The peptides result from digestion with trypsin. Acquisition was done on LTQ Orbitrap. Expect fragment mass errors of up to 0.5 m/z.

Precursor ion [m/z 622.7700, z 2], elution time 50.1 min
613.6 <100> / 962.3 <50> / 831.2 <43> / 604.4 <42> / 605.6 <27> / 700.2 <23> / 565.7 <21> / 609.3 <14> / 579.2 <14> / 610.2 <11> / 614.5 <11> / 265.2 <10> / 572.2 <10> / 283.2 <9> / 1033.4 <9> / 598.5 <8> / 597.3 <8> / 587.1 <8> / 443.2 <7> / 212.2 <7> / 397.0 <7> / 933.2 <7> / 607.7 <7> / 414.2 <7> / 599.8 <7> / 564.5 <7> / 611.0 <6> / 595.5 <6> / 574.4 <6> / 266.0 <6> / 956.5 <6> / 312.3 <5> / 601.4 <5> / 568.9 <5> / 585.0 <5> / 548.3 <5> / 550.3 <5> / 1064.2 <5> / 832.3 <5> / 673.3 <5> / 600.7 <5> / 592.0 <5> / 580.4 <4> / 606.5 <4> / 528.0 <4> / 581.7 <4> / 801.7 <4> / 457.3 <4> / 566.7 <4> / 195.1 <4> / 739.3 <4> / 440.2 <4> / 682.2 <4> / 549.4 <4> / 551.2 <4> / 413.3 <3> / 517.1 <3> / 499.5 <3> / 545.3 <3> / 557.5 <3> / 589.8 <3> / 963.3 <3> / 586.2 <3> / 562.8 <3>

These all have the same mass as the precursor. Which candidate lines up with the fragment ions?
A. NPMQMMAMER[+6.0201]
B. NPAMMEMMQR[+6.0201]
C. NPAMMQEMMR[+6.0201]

Select C (NPAMMQEMMR[+6.0201]).

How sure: 0.99
Annotated peaks: 195.1 = b2-NH3, 212.2 = b2, 265.2 = b3-H2O, 283.2 = b3, 312.3 = y2, 397.0 = b4-NH3, 414.2 = b4, 443.2 = y3, 545.3 = b5, 565.7 = y9++, 572.2 = y4, 613.6 = precursor-H2O++, 673.3 = b6, 682.2 = y5-H2O, 700.2 = y5, 831.2 = y6, 832.3 = y6 isotope, 933.2 = b8, 962.3 = y7, 963.3 = y7 isotope, 1033.4 = y8